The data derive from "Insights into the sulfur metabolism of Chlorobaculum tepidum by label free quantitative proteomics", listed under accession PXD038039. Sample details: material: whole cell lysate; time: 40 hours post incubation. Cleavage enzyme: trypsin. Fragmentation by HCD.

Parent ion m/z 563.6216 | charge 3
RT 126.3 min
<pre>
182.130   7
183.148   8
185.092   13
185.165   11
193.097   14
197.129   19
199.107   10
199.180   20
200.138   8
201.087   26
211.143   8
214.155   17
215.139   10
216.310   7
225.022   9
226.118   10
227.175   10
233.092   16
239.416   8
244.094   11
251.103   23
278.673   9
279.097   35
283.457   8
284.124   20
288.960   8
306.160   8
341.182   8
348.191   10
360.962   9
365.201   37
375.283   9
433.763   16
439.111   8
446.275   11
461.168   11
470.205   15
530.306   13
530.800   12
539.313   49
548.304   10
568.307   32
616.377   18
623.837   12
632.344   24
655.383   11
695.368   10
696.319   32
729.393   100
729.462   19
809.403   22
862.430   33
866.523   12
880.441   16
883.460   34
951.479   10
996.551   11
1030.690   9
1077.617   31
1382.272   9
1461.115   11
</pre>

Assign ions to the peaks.
mz,ion
616.377,y5
729.462,y6
866.523,y7
433.763,y7 2+
1077.617,y9
539.313,y9 2+
632.344,y10 2+
279.097,b2
200.138,y3-NH3 2+
530.306,y9-H2O 2+
530.800,y9-NH3 2+
623.837,y10-NH3 2+
251.103,a2

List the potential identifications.
YDFWPNHLEAIRK
Est. probability: 99%
Not ruled out: nothing close

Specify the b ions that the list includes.
b2.